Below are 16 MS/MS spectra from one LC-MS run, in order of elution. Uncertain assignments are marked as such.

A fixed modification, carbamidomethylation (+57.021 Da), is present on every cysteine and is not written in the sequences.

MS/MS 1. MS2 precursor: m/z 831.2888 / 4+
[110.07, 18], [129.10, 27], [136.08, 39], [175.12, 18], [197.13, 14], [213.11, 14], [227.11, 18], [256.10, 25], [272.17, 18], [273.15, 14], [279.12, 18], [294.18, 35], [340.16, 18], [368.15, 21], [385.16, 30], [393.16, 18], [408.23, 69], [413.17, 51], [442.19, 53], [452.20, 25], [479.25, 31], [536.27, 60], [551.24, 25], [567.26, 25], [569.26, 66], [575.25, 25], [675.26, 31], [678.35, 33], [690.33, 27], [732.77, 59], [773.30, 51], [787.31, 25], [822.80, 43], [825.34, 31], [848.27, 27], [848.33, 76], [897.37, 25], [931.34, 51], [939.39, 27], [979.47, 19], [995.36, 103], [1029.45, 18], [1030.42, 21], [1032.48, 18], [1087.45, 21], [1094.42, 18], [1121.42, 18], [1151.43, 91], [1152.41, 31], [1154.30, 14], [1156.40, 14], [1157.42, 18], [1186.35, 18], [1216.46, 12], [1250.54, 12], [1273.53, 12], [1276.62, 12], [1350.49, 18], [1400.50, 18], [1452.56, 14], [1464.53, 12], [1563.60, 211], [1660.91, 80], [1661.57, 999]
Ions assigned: [(1661.57, "parent++"), (848.33, "y7-NH3"), (136.08, "imm Y"), (129.10, "y1-H2O"), (1156.40, "y19-H2O++")]
Putative IDs:
- TDYPEEEEEEEEEEDDDDDDDESEEEK (prob. 0.35)
- another sequence or form (prob. 0.65)
Precursor neutral mass: 3321.126 Da

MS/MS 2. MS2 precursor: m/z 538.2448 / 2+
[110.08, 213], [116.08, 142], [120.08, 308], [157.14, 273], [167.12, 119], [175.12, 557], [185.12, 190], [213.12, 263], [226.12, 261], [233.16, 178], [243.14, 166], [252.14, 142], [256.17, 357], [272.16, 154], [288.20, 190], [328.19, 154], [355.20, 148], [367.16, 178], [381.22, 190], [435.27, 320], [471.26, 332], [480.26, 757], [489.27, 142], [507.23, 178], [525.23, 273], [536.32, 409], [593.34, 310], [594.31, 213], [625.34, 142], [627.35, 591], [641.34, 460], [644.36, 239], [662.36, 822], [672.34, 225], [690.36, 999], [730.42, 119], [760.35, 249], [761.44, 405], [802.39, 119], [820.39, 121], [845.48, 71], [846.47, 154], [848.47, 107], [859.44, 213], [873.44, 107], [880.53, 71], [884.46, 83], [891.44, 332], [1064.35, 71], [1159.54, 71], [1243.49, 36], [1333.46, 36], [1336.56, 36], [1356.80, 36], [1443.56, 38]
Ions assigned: [(662.36, "y6-H3PO4"), (175.12, "y1"), (536.32, "y4"), (761.44, "y7-H3PO4"), (435.27, "y3"), (593.34, "y5"), (120.08, "imm F"), (760.35, "y6"), (288.20, "y2"), (381.22, "y7-H3PO4++"), (848.47, "y8-H3PO4")]
Putative IDs:
- ESVS(ph)GTFIR (prob. 0.99)
Formula: C43H71N12O18P; Theoretical neutral mass: 1074.4747 Da; Bonds covered: 6 of 8; Precursor neutral mass: 1074.475 Da

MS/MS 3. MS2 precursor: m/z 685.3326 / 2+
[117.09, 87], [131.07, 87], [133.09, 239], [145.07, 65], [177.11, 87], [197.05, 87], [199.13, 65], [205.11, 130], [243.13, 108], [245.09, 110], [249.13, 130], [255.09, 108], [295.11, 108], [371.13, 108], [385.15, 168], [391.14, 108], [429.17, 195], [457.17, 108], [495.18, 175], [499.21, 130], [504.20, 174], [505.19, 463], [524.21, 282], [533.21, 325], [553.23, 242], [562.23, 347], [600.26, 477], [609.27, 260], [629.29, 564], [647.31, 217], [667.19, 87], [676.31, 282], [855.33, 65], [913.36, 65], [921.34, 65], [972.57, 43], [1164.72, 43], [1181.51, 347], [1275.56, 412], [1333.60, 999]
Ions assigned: nothing assigned
Putative IDs: unassigned
Precursor neutral mass: 1368.651 Da

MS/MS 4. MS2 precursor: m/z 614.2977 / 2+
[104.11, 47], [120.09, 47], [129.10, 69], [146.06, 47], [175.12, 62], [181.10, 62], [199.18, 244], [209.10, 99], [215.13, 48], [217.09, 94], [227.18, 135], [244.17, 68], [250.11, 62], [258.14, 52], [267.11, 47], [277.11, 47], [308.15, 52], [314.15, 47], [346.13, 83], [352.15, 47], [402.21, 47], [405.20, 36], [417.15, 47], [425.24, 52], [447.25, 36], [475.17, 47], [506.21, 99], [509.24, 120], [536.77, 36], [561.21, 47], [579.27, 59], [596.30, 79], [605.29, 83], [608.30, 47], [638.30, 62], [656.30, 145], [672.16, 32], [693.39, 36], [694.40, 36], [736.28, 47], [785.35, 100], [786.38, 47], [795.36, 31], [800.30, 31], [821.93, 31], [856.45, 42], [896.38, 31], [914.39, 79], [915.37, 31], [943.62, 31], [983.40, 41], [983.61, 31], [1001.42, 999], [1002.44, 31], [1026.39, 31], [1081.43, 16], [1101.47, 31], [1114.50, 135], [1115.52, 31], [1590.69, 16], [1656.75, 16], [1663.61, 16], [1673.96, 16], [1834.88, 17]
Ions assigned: [(1001.42, "y8"), (199.18, "a2"), (656.30, "y5"), (227.18, "b2"), (1114.50, "y9"), (785.35, "y6"), (346.13, "int SEE"), (605.29, "parent-H2O++"), (914.39, "y7"), (129.10, "y1-H2O"), (638.30, "y5-H2O"), (425.24, "b4-H2O"), (983.40, "y8-H2O"), (896.38, "y7-H2O")]
Putative IDs:
- LLSEETS(ph)LQK (prob. 0.55)
- LLSEET(ph)SLQK (prob. 0.35)
Positional isomers that this scan does not fully resolve.
Precursor neutral mass: 1226.581 Da

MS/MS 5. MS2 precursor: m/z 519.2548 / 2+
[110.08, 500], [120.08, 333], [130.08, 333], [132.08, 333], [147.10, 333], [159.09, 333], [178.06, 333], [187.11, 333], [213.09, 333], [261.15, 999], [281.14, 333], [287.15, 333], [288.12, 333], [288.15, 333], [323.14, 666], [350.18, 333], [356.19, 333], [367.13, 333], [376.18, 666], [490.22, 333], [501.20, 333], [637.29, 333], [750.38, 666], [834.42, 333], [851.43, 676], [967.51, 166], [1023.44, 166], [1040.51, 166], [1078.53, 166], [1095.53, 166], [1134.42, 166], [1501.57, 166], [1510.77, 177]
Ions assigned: [(261.15, "y2"), (851.43, "y7"), (376.18, "y3"), (750.38, "y6"), (120.08, "imm F"), (159.09, "imm W"), (490.22, "y4"), (637.29, "y5")]
Putative IDs:
- WTIFNDNK (prob. 0.95)
Formula: C48H68N12O14; Theoretical neutral mass: 1036.4978 Da; Bonds covered: 6 of 7; Precursor neutral mass: 1036.495 Da

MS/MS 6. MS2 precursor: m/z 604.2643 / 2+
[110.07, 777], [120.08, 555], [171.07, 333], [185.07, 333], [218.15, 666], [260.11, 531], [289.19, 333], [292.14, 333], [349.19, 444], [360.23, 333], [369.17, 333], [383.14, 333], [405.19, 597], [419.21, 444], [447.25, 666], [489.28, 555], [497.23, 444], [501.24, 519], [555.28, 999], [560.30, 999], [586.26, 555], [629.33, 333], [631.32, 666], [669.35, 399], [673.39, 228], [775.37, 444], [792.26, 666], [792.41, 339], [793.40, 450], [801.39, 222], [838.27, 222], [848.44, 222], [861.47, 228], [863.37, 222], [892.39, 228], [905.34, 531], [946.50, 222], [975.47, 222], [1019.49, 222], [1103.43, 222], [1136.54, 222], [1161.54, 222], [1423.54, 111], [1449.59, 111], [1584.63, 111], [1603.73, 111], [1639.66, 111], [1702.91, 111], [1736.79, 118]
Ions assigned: nothing assigned
Putative IDs: none found
Precursor neutral mass: 1206.514 Da

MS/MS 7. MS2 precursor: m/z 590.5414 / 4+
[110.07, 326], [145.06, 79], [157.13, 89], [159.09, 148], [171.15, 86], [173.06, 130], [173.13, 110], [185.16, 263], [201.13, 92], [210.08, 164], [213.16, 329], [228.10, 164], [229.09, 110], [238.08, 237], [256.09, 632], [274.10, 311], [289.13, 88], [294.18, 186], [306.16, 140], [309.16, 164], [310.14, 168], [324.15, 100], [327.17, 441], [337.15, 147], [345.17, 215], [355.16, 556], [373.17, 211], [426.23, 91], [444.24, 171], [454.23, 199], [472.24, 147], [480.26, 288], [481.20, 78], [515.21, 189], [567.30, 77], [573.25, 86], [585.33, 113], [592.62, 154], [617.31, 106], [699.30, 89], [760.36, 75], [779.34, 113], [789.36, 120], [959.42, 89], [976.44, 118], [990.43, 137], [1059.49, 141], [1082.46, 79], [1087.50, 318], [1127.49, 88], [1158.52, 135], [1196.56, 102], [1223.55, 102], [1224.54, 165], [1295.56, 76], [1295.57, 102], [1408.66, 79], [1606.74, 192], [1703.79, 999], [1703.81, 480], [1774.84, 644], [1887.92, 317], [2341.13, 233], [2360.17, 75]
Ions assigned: nothing assigned
Putative IDs: not identified
Precursor neutral mass: 2358.136 Da

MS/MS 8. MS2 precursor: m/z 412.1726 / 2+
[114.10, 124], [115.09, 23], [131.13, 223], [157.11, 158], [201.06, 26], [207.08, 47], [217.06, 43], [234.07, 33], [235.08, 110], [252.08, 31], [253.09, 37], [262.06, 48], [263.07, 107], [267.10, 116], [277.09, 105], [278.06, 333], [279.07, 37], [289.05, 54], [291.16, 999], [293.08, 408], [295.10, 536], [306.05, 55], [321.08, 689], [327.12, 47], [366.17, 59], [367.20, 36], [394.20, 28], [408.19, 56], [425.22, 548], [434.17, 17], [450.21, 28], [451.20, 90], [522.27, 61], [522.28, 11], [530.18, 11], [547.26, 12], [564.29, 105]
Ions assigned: nothing assigned
Putative IDs: no reliable match
Precursor neutral mass: 822.331 Da

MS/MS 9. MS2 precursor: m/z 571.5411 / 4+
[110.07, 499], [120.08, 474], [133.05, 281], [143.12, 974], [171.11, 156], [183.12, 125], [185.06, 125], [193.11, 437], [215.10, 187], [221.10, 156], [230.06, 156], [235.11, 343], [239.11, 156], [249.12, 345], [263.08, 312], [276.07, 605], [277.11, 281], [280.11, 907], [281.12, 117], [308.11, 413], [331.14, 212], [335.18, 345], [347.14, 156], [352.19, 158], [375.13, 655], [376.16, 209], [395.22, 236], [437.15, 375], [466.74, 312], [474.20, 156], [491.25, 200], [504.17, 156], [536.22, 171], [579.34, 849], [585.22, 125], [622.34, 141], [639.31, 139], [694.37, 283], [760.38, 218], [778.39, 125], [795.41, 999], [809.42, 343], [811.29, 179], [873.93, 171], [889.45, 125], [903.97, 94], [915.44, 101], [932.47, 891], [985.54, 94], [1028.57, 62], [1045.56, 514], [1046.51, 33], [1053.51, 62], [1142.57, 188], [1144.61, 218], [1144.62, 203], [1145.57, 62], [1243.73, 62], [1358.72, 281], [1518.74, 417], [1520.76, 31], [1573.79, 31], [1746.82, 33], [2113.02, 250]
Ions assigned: nothing assigned
Putative IDs: no peptide assigned
Precursor neutral mass: 2282.135 Da

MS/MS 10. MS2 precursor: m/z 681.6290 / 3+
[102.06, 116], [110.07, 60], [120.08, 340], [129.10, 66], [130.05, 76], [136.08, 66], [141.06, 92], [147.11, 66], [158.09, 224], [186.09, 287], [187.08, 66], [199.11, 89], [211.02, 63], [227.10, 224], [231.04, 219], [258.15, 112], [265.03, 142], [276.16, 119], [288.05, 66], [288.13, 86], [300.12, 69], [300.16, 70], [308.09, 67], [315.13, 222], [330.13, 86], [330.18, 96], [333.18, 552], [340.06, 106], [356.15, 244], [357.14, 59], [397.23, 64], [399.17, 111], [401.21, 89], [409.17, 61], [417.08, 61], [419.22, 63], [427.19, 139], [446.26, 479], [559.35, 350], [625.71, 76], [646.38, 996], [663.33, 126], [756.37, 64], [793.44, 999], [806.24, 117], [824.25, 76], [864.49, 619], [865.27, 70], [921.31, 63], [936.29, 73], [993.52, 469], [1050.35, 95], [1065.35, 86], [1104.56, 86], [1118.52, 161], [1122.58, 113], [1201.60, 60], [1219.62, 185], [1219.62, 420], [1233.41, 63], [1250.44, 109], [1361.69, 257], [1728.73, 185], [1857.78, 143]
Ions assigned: nothing assigned
Putative IDs: unidentified
Precursor neutral mass: 2041.865 Da

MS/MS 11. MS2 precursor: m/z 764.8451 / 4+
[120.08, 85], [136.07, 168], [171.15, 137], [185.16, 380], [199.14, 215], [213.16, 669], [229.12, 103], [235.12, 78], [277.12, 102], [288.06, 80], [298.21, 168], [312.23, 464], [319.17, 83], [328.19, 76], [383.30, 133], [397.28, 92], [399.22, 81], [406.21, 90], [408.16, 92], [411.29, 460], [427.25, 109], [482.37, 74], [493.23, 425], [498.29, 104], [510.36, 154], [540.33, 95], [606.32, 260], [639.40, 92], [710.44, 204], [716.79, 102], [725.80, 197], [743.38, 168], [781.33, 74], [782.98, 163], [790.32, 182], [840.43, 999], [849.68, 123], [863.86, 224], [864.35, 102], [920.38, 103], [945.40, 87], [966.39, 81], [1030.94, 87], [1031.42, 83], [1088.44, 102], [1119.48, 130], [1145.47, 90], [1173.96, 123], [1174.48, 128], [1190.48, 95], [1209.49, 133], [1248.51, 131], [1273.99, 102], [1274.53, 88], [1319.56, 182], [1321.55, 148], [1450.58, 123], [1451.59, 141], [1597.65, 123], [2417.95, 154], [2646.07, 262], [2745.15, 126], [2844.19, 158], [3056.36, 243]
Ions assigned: nothing assigned
Putative IDs: unidentified
Precursor neutral mass: 3055.351 Da

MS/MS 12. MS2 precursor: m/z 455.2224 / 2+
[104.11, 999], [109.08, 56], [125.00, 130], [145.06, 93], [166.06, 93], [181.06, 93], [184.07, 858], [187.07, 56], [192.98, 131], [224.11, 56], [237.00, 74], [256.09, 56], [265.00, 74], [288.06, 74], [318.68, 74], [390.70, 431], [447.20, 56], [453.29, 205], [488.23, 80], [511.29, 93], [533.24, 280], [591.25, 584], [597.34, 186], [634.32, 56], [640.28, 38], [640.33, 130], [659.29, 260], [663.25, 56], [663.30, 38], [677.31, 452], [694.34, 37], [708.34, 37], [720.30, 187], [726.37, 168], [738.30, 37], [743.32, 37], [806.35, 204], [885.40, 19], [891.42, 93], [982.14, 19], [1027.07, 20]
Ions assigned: nothing assigned
Putative IDs: unassigned
Precursor neutral mass: 908.430 Da

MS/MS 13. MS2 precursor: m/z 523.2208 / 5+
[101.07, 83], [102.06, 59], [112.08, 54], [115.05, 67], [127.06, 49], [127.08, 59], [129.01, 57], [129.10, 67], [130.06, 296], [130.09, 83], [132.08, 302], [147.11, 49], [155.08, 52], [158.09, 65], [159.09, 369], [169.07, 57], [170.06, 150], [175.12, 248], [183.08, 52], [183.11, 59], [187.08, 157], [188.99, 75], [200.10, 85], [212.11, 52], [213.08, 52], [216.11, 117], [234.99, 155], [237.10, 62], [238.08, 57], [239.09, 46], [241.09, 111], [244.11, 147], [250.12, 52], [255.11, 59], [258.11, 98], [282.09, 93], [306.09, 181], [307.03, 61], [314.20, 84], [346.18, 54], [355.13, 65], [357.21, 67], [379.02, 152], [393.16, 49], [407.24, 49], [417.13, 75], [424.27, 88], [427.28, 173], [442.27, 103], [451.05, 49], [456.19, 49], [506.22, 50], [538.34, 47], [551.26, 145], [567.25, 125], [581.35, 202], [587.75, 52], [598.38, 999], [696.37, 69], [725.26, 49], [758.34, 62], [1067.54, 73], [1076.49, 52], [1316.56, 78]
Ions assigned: nothing assigned
Putative IDs: no peptide assigned
Precursor neutral mass: 2611.068 Da

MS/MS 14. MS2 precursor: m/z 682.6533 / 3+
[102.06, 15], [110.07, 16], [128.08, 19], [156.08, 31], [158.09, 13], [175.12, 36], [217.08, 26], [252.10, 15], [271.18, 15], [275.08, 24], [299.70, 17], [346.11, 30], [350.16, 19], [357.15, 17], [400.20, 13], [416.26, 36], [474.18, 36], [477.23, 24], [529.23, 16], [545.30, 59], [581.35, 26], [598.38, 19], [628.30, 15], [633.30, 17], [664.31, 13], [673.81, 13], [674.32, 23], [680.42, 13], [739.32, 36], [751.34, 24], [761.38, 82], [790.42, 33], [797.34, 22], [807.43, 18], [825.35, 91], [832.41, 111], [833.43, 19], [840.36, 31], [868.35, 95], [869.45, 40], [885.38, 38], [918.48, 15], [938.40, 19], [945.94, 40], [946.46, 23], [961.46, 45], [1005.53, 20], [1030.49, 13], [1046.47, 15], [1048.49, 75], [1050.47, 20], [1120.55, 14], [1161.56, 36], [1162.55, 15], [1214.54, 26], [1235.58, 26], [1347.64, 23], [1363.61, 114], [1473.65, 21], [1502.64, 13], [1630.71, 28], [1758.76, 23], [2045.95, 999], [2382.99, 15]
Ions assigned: nothing assigned
Putative IDs: not identified
Precursor neutral mass: 2044.938 Da

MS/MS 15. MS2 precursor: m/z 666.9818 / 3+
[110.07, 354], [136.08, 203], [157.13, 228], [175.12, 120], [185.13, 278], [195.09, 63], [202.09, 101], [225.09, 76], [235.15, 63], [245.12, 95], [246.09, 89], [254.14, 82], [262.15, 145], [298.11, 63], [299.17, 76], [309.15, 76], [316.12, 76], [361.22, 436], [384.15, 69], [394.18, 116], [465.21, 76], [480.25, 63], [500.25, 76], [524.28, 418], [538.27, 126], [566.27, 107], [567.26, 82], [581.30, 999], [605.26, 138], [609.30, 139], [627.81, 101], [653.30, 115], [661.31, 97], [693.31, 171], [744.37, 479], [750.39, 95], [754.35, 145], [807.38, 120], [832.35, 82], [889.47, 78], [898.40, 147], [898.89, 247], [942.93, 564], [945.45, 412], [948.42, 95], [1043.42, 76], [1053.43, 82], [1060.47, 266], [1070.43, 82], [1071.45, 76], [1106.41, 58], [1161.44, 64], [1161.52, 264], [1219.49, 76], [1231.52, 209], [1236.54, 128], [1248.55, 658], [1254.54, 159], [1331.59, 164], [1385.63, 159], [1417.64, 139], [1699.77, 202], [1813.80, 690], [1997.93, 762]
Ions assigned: nothing assigned
Putative IDs: unassigned
Precursor neutral mass: 1997.924 Da

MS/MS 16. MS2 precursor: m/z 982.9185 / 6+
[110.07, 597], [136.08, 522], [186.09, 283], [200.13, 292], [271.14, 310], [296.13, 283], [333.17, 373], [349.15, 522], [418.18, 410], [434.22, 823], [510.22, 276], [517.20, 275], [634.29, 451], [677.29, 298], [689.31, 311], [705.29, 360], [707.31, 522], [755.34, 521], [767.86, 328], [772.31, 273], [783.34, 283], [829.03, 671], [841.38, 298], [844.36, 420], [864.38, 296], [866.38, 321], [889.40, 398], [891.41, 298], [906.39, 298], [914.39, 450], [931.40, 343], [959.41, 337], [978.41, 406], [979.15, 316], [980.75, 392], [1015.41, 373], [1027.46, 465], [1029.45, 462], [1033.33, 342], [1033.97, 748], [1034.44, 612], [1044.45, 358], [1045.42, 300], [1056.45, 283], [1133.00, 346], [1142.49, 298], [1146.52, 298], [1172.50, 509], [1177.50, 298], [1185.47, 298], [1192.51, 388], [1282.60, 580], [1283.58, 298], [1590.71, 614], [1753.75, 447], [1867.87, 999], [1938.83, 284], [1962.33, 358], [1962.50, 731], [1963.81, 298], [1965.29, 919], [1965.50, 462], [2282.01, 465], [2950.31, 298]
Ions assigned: nothing assigned
Putative IDs: unassigned
Precursor neutral mass: 5891.467 Da

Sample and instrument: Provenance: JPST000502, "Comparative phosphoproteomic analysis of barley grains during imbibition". The study asks how after-ripening, which reduces grain dormancy, changes phosphosignaling in barley embryos during water imbibition. Freshly harvested and after-ripened half-grains were imbibed for 0, 1, 3 and 10 h, and the phosphoproteomes of the dissected embryos were compared. Recorded for this sample: organism: Hordeum vulgare; strain: Golden Promise; material: embryo; extract: phosphopeptide enrichment (HAMMOC, titania). Digestion of the proteins employed trypsin. Instrument | TripleTOF 5600.